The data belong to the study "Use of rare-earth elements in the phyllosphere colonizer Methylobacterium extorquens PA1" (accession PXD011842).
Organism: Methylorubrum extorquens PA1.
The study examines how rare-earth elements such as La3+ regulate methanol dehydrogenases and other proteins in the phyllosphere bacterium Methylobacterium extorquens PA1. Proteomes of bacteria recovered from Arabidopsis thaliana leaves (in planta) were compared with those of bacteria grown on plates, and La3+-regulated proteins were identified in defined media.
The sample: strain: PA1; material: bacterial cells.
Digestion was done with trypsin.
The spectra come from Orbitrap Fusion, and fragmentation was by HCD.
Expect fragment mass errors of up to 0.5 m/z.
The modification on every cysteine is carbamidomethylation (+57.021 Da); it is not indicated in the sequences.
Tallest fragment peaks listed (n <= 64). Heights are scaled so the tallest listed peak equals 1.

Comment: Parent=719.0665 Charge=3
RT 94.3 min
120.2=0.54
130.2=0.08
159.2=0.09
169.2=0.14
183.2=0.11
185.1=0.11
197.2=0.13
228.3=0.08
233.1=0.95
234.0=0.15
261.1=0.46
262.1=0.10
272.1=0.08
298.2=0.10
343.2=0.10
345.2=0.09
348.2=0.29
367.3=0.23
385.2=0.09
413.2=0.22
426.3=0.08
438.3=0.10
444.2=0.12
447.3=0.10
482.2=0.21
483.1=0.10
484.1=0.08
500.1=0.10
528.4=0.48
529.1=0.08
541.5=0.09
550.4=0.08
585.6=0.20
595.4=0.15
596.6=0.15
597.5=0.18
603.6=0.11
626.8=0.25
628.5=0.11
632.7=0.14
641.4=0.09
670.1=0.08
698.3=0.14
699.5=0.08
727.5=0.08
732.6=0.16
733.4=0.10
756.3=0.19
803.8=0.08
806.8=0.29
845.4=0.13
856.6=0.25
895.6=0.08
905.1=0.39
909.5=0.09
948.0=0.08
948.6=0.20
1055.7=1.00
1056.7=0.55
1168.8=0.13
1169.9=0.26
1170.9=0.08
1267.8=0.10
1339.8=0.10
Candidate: FLSPVTDGAVLPILHLN(deam)GYK [98%]
PTMs: deamidation on N17; Molecular formula: C102H159N23O28; Calculated mass: 2154.1725 Da; Precursor error: +2.4 ppm; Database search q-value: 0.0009; Precursor neutral mass: 2154.178 Da
Ions assigned:
1055.7	y9
233.1	a2
1056.7	y9 iso1
120.2	F immonium
528.4	y9++
261.1	b2
348.2	b3
806.8	y15++
367.3	y3
482.2	y4
756.3	y14++
595.4	y5
632.7	y18+++
845.4	y7
1168.8	y10
603.6	y17+++
447.3	y12+++
1267.8	y11
298.2	y5++
948.0	y18++
130.2	y1-NH3